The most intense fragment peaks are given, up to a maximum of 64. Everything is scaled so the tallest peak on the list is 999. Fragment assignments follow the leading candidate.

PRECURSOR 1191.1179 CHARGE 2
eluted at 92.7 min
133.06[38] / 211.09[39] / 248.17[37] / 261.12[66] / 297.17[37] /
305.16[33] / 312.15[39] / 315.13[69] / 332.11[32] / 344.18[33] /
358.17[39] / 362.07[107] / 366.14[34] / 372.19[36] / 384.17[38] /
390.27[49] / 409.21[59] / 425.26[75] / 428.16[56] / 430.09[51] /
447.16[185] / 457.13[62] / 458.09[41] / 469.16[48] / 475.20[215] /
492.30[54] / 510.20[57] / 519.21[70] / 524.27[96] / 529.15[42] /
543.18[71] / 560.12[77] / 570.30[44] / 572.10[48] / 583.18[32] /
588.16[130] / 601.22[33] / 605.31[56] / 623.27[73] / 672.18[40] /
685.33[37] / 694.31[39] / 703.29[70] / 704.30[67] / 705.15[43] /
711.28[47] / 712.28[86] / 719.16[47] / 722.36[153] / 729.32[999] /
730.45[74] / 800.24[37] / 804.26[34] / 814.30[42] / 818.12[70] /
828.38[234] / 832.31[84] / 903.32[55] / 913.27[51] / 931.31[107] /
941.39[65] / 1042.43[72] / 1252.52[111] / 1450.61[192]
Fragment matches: 261.12 y2; 390.27 y3; 519.21 y4; 729.32 y6; 828.38 y7; 941.39 y8; 1042.43 y9; 1252.52 y11; 1450.61 y13; 305.16 b3; 362.07 b4; 475.20 b5; 588.16 b6; 703.29 b7; 832.31 b8; 931.31 b9; 372.19 y3-H2O; 711.28 y6-H2O; 712.28 y6-NH3; 344.18 b4-H2O; 457.13 b5-H2O; 570.30 b6-H2O; 685.33 b7-H2O; 814.30 b8-H2O; 913.27 b9-H2O; 133.06 a1; 447.16 a5; 804.26 a8; 903.32 a9; 730.45 y6+i
Candidate: C[Carbamidomethyl]SGGLIDEVPTPITIVPLEENK - high
Modifications: carbamidomethylation on C1; Theoretical neutral mass: 2380.2196 Da; Bond coverage: 15 of 21; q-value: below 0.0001; Species: Salmonella phage; Residues whose order the peaks leave open: C1-G3, P10-T11, P12-I13, P17-L18, N21-K22

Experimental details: The sample was obtained from Salmonella phage SPN3US. Experimental condition: material: cells; medium: M9CA medium with glucose. Proteolysis was carried out with trypsin. Mass spectrometer used: Orbitrap Fusion Lumos. Fragment m/z values are accurate only to about 0.5.